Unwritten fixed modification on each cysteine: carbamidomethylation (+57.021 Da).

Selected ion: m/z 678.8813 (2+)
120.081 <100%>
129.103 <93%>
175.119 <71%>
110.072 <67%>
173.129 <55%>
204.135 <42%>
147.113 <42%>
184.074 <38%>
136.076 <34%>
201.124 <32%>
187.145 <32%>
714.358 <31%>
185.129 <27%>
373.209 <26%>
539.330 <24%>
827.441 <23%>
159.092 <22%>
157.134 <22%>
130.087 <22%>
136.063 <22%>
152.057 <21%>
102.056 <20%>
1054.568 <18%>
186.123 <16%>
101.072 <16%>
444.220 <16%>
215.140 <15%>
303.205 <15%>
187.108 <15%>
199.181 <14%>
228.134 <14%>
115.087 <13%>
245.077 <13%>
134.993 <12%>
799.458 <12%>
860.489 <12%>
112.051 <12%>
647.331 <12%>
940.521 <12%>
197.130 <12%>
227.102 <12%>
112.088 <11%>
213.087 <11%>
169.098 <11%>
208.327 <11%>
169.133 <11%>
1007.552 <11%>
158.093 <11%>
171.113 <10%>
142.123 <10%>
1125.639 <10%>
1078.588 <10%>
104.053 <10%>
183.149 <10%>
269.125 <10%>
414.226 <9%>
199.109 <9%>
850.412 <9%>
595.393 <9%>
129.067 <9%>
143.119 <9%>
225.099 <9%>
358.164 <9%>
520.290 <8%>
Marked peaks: 147.113 -> y1 | 204.135 -> y2 | 303.205 -> y3 | 444.220 -> b4 | 714.358 -> b7 | 827.441 -> b8 | 414.226 -> b8++ | 940.521 -> b9 | 1054.568 -> b10 | 129.103 -> y1-H2O | 130.087 -> y1-NH3 | 186.123 -> y2-H2O | 187.108 -> y2-NH3 | 112.088 -> imm(R-NH3)
Sequence: TRADGVNILNVGK
Confidence in the match: confident, 99%
Next best: none close
Modifications: none | Monoisotopic mass: 1355.7521 Da | Precursor error: -3.0 ppm | Protein match: Small ribosomal subunit protein uS11 (rps-0, Q01291) | Taxon: Neurospora crassa | Precursor neutral mass: 1355.748 Da | Stretches of unproven order: T1-D4, G5-N7

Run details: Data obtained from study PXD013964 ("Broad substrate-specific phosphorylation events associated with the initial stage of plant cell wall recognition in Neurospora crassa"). This one is from Neurospora crassa. Sample details: strain: FGSC 2489; genotype: wild type; medium: Vogel's salts, pre-grown on 2% sucrose; treatment: D-xylose; dose: 2 mM; time: 2 minute; extract: IMAC phosphopeptide enrichment. The proteins underwent trypsin digestion. The measurements were made on Q Exactive.